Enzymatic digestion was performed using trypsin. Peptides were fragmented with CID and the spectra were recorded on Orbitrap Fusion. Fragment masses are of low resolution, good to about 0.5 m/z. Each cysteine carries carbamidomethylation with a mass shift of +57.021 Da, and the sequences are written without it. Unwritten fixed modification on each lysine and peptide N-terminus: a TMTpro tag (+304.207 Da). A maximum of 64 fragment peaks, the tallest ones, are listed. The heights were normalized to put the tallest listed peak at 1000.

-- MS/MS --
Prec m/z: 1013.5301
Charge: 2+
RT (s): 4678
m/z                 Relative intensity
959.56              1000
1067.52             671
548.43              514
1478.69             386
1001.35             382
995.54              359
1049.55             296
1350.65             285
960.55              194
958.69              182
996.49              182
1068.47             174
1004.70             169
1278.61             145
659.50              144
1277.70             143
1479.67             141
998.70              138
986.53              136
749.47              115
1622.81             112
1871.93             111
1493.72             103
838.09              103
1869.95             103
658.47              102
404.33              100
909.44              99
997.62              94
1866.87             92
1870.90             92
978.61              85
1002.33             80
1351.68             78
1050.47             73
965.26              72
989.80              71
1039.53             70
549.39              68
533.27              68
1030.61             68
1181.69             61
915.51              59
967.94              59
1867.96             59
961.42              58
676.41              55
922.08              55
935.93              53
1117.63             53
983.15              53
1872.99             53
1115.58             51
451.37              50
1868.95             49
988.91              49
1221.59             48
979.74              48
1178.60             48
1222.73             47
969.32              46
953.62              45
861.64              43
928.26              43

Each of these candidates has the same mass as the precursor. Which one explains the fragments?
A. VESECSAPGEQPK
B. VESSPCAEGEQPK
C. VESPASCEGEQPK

Answer: A

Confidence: firm, 99%
Ions assigned: y1+ at 451.37 | y2+ at 548.43 | y3+ at 676.41 | y6+ at 959.56 | y7+ at 1030.61 | y8+ at 1117.63 | y9+ at 1277.70 | y11+ at 1493.72 | y12+ at 1622.81 | b1+ at 404.33 | b2+ at 533.27 | b4+ at 749.47 | b5+ at 909.44 | b6+ at 996.49 | b7+ at 1067.52 | b9+ at 1221.59 | b10+ at 1350.65 | b11+ at 1478.69 | y3-H2O+ at 658.47 | y3-NH3+ at 659.50 | b6-H2O+ at 978.61 | b7-H2O+ at 1049.55 | a7+ at 1039.53 | prec-H2O++ at 1004.70 | y2+ iso1 at 549.39 | y6+ iso1 at 960.55 | b6-H2O+ iso1 at 979.74 | b6+ iso1 at 997.62 | b7-H2O+ iso1 at 1050.47 | b7+ iso1 at 1068.47 | b9+ iso1 at 1222.73 | y9+ iso1 at 1278.61 | b10+ iso1 at 1351.68 | b11+ iso1 at 1479.67